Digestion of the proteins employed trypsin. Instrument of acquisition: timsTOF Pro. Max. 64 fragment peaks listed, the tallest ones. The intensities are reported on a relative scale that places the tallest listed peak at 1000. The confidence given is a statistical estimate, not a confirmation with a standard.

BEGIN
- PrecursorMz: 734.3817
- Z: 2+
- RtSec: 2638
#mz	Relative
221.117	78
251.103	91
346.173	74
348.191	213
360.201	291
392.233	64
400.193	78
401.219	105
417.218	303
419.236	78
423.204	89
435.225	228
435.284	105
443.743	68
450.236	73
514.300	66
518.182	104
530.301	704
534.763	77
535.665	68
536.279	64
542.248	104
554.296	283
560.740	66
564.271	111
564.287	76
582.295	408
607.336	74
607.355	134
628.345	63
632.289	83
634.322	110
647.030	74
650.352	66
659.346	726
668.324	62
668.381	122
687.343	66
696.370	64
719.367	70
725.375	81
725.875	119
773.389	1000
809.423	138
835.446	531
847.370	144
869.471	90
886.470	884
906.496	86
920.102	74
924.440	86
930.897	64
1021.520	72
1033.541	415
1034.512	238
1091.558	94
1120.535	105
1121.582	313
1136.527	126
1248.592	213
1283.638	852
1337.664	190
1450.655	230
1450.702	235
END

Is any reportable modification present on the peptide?
None to report.

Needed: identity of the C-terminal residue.
Arginine, R.

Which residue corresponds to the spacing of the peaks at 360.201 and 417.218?
The gap is 57.017, which matches glycine (G), residue mass 57.021.

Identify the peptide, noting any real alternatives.
1. IAYSFLNELGGQR [confident, 99%]

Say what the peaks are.
773.389 → y7
886.470 → y8
1283.638 → y11
659.346 → y6
530.301 → y5
1033.541 → y9
582.295 → b5
417.218 → y4
360.201 → y3
554.296 → a5
1034.512 → b9-17
435.225 → b4
348.191 → b3
1337.664 → y12-17
809.423 → b7
725.875 → p-17(2+)
1091.558 → b10-17
251.103 → YS internal
725.375 → p-18(2+)
400.193 → y4-17
564.287 → b5-18
443.743 → y8(2+)

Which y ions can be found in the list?
y3, y4, y5, y6, y7, y8, y9 and y11.

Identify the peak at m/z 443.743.
The annotation at m/z 443.743 is y8(2+), which stands for the last 8 residues (LNELGGQR), charge 2+.

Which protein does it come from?
TonB-dependent outer membrane receptor (CCNA_02792, A0A0H3CBJ1), residues 493 to 505.

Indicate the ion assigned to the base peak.
For m/z 773.389, the assignment is y7: the last 7 residues (NELGGQR), charge 1+.